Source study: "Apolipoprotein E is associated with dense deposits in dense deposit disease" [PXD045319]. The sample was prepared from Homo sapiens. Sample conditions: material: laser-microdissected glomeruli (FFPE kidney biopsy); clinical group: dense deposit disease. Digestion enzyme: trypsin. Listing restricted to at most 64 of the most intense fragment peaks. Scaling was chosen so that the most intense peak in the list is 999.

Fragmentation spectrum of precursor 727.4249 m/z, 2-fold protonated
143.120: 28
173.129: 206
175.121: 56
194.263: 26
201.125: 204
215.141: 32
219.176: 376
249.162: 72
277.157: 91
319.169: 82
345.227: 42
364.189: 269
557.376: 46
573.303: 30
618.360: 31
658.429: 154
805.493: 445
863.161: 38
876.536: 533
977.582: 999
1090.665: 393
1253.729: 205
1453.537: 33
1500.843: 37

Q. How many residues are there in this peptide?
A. 13 amino acid residues.

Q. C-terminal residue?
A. Arginine (R)

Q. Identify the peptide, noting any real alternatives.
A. SLYLTAFTVIGIR, probability 99%

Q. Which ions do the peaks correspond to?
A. 175.121 -> y(1) | 345.227 -> y(3) | 557.376 -> y(5) | 658.429 -> y(6) | 805.493 -> y(7) | 876.536 -> y(8) | 977.582 -> y(9) | 1090.665 -> y(10) | 1253.729 -> y(11) | 201.125 -> b(2) | 364.189 -> b(3) | 618.360 -> y(11)-H2O++ | 173.129 -> a(2) | 215.141 -> LT internal | 249.162 -> LY-CO internal | 277.157 -> LY internal

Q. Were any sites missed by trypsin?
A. The peptide contains none.

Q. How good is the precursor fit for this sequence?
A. theoretical_mz=727.4243; error=+0.8 ppm.

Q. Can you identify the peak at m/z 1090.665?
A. Identity of m/z 1090.665: y(10) - the last 10 residues (LTAFTVIGIR), charge 1+.